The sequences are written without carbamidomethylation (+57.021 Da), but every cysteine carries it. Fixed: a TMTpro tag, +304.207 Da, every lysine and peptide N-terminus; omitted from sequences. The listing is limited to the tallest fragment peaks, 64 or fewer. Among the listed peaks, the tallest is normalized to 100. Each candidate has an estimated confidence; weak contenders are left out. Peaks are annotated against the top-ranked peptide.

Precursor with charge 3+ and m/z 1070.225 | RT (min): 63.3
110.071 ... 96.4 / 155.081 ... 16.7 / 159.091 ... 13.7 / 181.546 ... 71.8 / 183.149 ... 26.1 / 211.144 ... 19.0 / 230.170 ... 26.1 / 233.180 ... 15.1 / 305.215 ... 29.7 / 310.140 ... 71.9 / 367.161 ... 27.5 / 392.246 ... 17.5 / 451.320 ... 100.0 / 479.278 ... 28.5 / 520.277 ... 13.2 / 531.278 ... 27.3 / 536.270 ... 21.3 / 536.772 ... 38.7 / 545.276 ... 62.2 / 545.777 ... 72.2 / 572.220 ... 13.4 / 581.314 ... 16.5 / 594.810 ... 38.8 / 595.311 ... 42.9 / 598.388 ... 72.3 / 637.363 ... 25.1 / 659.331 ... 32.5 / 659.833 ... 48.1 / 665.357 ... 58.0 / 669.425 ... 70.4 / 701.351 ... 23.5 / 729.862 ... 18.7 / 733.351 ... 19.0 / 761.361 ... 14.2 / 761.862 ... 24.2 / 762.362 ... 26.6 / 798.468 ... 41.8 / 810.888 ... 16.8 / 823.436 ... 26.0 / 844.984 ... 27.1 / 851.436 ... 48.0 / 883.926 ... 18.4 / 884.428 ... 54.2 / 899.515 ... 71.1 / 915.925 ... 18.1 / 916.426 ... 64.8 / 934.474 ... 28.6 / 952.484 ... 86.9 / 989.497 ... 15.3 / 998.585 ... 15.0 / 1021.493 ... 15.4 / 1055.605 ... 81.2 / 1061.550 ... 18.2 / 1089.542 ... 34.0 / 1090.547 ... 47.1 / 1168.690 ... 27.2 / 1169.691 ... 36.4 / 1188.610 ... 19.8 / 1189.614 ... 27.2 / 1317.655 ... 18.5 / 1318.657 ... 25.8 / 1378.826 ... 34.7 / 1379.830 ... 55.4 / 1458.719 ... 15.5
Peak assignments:
110.071 H immonium
155.081 internal GP
159.091 W immonium
183.149 internal PI-CO
211.144 internal PI
305.215 cleaved tag
310.140 internal PPD
367.161 internal GPPD
392.246 b1
451.320 y1
479.278 b2
520.277 internal PPDPI
536.270 b6-H2O(2+)
545.276 b6(2+)
545.777 b6(2+) M+1
594.810 b7(2+)
595.311 b7(2+) M+1
598.388 y2
637.363 a3
659.331 b8(2+)
659.833 b8(2+) M+1
665.357 b3
669.425 y3
761.361 b10(2+)
761.862 b10(2+) M+1
762.362 b10(2+) M+2
798.468 y4
823.436 a4
851.436 b4
899.515 y5
915.925 b13(2+)
934.474 b5-H2O
952.484 b5
998.585 y6
1055.605 y7
1061.550 a6
1089.542 b6
1168.690 y8
1169.691 y8 M+1
1188.610 b7
1189.614 b7 M+1
1317.655 b8
1318.657 b8 M+1
1378.826 y10
1379.830 y10 M+1
Match: SSWWTHVEM[Oxidation]GPPDPILGVTEAFK (99%)
Mods: oxidation on M9
Formula: C136[13C]14H224N30[15N]4O41S
Matched intensity: 77%
From protein: Aspartate aminotransferase, mitochondrial (Got2, P05202)
Protein positions: 30-52
Termini: one end was not made by the enzyme

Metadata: The sample material stems from Mus musculus. Conditions of this sample: material: cerebellum; tmt mix: wild type and Fmr1 knockout. The protein sample was treated with trypsin for digestion. The mass spectrometer used was Orbitrap Eclipse, with HCD as the fragmentation method.